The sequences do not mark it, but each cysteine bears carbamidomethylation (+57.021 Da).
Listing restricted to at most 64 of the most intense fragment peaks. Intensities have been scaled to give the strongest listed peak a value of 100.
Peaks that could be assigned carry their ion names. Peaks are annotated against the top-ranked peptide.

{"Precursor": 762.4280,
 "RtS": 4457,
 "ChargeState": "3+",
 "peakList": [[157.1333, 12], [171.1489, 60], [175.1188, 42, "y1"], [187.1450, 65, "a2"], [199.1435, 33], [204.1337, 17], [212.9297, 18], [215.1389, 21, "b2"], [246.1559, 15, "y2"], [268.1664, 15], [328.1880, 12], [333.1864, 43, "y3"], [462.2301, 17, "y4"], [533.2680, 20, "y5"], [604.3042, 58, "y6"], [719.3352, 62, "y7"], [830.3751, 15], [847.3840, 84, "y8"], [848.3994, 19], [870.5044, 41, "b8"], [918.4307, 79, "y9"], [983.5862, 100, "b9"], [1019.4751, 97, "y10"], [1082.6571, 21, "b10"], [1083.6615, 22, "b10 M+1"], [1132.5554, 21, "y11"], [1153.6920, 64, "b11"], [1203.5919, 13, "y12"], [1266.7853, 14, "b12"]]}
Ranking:
#1 TLTTRPSLIVALTAQDAAESAR (confidence 0.90)
Chemical formula: C97H169N29O34
Calculated mass: 2284.2387 Da
Precursor mass error: +10.3 ppm
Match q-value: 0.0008
Order not shown by the fragments: T1-L2, T3-L8

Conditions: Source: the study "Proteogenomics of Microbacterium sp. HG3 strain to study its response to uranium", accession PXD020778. The sample derives from Microbacterium sp. Digestion was done with trypsin. Spectra from Q Exactive HF.